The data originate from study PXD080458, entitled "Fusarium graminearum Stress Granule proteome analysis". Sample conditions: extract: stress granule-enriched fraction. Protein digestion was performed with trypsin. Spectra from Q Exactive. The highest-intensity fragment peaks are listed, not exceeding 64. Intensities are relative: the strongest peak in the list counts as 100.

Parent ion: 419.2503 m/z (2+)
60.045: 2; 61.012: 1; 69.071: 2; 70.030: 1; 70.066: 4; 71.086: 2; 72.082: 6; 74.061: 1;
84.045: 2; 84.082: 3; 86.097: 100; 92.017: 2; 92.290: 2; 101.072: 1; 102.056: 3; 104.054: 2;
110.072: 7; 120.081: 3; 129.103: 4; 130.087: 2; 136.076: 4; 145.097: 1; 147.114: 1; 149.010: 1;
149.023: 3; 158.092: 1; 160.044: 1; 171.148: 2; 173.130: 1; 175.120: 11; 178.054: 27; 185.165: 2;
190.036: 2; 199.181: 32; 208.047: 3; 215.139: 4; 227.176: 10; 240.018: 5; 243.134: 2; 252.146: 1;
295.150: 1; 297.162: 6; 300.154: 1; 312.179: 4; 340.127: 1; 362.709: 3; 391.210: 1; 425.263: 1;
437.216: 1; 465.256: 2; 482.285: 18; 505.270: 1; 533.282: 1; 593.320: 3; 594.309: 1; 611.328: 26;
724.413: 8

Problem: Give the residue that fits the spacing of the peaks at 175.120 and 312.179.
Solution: The step is 137.059; histidine (H) has residue mass 137.059 and matches it.

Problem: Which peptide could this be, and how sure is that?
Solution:
#1 ILEGLHR (confident)

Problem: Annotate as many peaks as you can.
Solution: y1 (175.120), y2 (312.179), y3 (425.263), y4 (482.285), y5 (611.328), y6 (724.413), y6^2+ (362.709), b2 (227.176), y1-NH3 (158.092), y2-NH3 (295.150), y4-NH3 (465.256), y5-H2O (593.320), y5-H2O^2+ (297.162), a2 (199.181), internal LE-CO (215.139), internal LE (243.134), internal LEG (300.154), internal EGLH (437.216), immonium E-H2O (84.045), immonium L/I (86.097), immonium E (102.056), immonium H (110.072)